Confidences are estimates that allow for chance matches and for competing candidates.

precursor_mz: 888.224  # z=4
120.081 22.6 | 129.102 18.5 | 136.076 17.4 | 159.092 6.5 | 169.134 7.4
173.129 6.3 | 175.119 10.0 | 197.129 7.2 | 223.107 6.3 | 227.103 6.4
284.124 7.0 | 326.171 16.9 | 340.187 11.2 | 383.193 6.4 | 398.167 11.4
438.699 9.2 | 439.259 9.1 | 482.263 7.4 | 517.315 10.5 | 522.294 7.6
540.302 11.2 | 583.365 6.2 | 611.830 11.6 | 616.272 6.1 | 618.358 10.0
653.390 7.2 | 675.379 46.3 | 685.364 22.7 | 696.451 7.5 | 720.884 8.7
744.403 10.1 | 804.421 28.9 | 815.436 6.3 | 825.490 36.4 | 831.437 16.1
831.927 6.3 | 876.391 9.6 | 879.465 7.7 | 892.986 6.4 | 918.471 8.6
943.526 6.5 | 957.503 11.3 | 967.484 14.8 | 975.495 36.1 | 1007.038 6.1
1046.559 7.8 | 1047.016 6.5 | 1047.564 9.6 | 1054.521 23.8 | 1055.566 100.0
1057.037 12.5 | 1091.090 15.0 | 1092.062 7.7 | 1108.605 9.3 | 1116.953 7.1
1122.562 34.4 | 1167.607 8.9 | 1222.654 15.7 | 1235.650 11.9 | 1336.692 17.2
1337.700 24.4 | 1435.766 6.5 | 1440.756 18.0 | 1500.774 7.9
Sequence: KPMLLLEPGENFAPVEGVKYGLLSYEGTSALAR
Confidence: almost certain
PTMs: none; Theoretical neutral mass: 3548.8589 Da; Intensity explained: 65%; Protein: Threonylcarbamoyl-AMP synthase (Amuc_0269, B2UMG3); Organism: Akkermansia muciniphila; Observed mass: 3548.867 Da; Order taken from the database: K1-L5, P8-E10, G17-K19, G21-L22, S29-A32
Fragment matches: y20++ (1055.566); y7+ (675.379); b7+ (825.490); y8+ (804.421); y13+ (1337.700); y10+ (1054.521); b12++ (685.364); F immonium (120.081); b13+ (1440.756); Y immonium (136.076); internal PVE (326.171); b11+ (1222.654); y21++ (1091.090); y9+ (967.484); b11++ (611.830); internal PGEN (398.167); y18++ (957.503); y5+ (517.315); y1+ (175.119); y6+ (618.358); b10+ (1108.605); y11+ (1167.607); b13++ (720.884); y14+ (1500.774); y20-H2O++ (1046.559); b6+ (696.451); internal PV-CO (169.134); internal PVEGV (482.263); internal PV (197.129); internal EPG (284.124); y17++ (892.986); internal PVEG (383.193); internal EP (227.103); b5+ (583.365); internal PGENFA (616.272); y19++ (1007.038)
Another precursor seems to contribute: LPEVTLFGSSPELMVR [z=2] - b3+ (340.187); b4+ (439.259); b5+ (540.302); b6+ (653.390); y6+ (744.403); y7+ (831.437); y8+ (918.471); y9+ (975.495); y10+ (1122.562); y11+ (1235.650); y12+ (1336.692); y13+ (1435.766)

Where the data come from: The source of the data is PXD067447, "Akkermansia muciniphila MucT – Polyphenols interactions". Source species: Akkermansia muciniphila ATCC BAA-835. Recorded for this sample: strain: MucT (ATCC BAA-835); material: cells; medium: basal medium; treatment: vehicle control; time: 12 h. Proteolysis: trypsin. Fragmentation: HCD; instrument: Orbitrap Exploris 480.